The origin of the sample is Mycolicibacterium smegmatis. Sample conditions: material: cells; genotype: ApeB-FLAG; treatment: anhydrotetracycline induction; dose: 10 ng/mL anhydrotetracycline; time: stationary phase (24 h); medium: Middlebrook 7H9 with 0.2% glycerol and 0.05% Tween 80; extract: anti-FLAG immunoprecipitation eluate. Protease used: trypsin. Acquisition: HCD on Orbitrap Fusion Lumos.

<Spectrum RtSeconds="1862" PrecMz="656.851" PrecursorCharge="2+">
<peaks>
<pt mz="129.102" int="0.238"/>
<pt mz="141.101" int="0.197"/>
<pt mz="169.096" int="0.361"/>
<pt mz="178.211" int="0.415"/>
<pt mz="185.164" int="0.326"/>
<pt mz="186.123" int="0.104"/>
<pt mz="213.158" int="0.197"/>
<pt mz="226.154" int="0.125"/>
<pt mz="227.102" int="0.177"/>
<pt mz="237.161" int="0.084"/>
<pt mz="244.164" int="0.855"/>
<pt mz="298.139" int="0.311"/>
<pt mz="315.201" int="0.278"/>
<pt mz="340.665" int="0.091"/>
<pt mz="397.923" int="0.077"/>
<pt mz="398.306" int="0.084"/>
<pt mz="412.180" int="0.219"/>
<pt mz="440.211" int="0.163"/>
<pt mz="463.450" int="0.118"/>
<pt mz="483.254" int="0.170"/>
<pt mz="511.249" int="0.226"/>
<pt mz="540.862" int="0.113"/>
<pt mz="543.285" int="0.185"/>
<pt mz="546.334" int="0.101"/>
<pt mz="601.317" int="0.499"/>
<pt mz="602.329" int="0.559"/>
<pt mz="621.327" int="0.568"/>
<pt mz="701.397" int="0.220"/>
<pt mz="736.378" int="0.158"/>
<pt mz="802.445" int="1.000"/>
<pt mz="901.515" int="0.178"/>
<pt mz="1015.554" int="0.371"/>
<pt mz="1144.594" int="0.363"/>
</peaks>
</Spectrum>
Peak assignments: 244.164 y2 | 315.201 y3 | 602.329 y6 | 701.397 y7 | 802.445 y8 | 901.515 y9 | 1015.554 y10 | 1144.594 y11 | 621.327 y12 2+ | 169.096 b2 | 298.139 b3 | 412.180 b4 | 511.249 b5 | 129.102 y1-H2O | 226.154 y2-H2O | 141.101 a2 | 483.254 a5 | 227.102 int. PE | 440.211 int. PENV
Leading candidate: APENVTVGMVAPK, 0.99
PTMs: none
Molecular formula: C57H97N15O18S
Bond coverage: 9 of 12
Stretches of unproven order: G8-V10, P12-K13